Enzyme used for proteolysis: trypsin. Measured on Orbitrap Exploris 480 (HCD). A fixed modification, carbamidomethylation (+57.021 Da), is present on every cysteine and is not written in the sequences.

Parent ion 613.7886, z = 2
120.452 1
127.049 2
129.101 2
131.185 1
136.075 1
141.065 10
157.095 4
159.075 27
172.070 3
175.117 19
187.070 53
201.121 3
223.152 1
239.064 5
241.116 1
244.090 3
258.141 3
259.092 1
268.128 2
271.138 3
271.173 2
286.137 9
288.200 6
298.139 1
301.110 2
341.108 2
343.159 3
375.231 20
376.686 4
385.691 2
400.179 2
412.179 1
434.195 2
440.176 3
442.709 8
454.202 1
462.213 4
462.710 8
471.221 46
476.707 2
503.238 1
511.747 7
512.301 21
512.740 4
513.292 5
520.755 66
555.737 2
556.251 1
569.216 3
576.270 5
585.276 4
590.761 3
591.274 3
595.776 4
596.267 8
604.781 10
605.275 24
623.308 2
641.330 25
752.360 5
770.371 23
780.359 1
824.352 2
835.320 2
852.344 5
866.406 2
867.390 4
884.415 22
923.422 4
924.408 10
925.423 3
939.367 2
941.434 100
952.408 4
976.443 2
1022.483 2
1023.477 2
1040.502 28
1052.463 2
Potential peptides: {"GEVGNEEHSLR": "99%"}
Mods: none
Formula: C49H79N17O20
Calculated monoisotopic mass: 1225.5687 Da
Mass error: -5.0 ppm
Matched intensity: 86%
Bond coverage: 9 of 10
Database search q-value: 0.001
Precursor neutral mass: 1225.563 Da
Cleavage: one end was not made by the enzyme
Order not fixed by the main ion series: E7-H8
What each peak is: int(VG-CO) = 129.101 | int(VG) = 157.095 | a2 = 159.075 | int(GN) = 172.070 | y1 = 175.117 | b2 = 187.070 | int(SL) = 201.121 | int(NE) = 244.090 | a3 = 258.141 | int(EE) = 259.092 | b3-H2O = 268.128 | int(VGN) = 271.138 | y2-NH3 = 271.173 | b3 = 286.137 | y2 = 288.200 | int(GNE) = 301.110 | b4 = 343.159 | y3 = 375.231 | y6-H2O^2 = 376.686 | y6^2 = 385.691 | int(EVGN) = 400.179 | y7-NH3^2 = 434.195 | b5-NH3 = 440.176 | y7^2 = 442.709 | y8-H2O^2 = 462.213 | y8-NH3^2 = 462.710 | y8^2 = 471.221 | y9-H2O^2 = 511.747 | y9^2 = 520.755 | b6-NH3 = 569.216 | y10-H2O^2 = 576.270 | y10^2 = 585.276 | parent-H2O^2 = 604.781 | parent-NH3^2 = 605.275 | y5 = 641.330 | y6-H2O = 752.360 | y6 = 770.371 | b8-NH3 = 835.320 | b8 = 852.344 | y7-H2O = 866.406 | y7-NH3 = 867.390 | y7 = 884.415 | y8-H2O = 923.422 | y8-NH3 = 924.408 | b9 = 939.367 | y8 = 941.434 | y9-H2O = 1022.483 | y9-NH3 = 1023.477 | y9 = 1040.502 | b10 = 1052.463